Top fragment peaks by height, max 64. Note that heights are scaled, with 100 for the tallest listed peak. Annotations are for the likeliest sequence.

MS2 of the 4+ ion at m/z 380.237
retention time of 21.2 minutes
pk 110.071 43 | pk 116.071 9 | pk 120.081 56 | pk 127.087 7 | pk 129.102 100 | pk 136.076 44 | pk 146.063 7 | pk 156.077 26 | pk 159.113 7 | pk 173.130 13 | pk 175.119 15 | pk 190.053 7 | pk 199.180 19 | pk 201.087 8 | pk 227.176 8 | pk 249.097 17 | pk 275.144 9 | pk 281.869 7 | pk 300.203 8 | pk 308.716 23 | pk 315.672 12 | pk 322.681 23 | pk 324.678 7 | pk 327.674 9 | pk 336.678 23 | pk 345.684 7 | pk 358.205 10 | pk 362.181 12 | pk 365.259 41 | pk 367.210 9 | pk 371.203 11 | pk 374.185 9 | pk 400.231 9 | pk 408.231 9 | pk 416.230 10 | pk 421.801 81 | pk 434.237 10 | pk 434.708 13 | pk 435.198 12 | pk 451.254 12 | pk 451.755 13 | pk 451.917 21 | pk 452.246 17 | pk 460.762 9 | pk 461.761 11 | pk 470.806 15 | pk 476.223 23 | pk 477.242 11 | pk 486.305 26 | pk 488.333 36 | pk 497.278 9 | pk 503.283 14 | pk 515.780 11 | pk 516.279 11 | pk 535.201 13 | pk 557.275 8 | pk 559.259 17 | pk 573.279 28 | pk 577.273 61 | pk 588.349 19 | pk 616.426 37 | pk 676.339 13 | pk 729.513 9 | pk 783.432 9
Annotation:
175.119 → y1
488.333 → y4
616.426 → y5
308.716 → y5 2+
729.513 → y6
365.259 → y6 2+
421.801 → y7 2+
476.223 → b4
577.273 → b5
676.339 → b6
451.755 → b8 2+
300.203 → y5-NH3 2+
559.259 → b5-H2O
120.081 → imm. F
Sequences that fit:
* FRGDTVLLKGKKR [99%]
Modifications: none | Bond coverage: 7 of 12 | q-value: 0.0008 | Stretches of unproven order: F1-D4, G10-K12

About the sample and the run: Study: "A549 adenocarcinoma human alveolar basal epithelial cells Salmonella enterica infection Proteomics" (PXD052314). The study covers Escherichia coli and Homo sapiens. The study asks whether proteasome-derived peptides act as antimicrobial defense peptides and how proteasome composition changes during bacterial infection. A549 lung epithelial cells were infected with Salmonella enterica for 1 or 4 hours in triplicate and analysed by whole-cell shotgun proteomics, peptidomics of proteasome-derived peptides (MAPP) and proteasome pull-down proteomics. Conditions of this sample: strain: A549; material: cells. No protease digestion was performed before the peptides were measured. Data were collected with HCD fragmentation on Orbitrap Exploris 480.